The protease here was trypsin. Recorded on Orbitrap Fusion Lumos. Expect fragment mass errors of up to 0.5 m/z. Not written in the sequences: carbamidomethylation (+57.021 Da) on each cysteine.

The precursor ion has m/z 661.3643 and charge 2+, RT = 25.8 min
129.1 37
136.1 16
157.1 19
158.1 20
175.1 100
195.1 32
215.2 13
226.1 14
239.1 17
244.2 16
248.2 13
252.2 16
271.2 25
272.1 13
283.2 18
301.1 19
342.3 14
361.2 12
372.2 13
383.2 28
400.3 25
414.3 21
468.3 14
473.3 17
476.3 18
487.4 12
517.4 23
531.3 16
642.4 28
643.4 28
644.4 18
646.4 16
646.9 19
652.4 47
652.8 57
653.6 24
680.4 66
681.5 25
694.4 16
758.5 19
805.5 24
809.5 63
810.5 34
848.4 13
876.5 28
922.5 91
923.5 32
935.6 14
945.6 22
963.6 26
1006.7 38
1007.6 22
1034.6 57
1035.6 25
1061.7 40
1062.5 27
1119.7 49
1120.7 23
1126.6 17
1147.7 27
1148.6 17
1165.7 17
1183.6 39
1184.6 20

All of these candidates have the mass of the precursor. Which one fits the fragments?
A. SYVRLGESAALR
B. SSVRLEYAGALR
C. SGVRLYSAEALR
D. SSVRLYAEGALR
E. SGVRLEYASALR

Candidate E: SGVRLEYASALR.

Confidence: firm, 99%
Fragment annotation: 175.1 = y1 +R, 517.4 = y5, 680.4 = y6 +Y, 809.5 = y7 +E, 922.5 = y8 +L, 244.2 = b3 +SGV, 400.3 = b4 +R, 642.4 = b6 +LE, 805.5 = b7 +Y, 876.5 = b8 +A, 963.6 = b9 +S, 1034.6 = b10 +A, 1147.7 = b11 +L, 157.1 = y1-H2O, 158.1 = y1-NH3, 342.3 = y3-NH3, 1061.7 = y9-NH3, 226.1 = b3-H2O, 383.2 = b4-NH3, 945.6 = b9-H2O, 935.6 = a9, 652.8 = precursor-H2O^2, 136.1 = Imm-Y, 681.5 = y6 13C, 810.5 = y7 13C, 923.5 = y8 13C, 1035.6 = b10 13C, 1062.5 = y9-NH3 13C, 1148.6 = b11 13C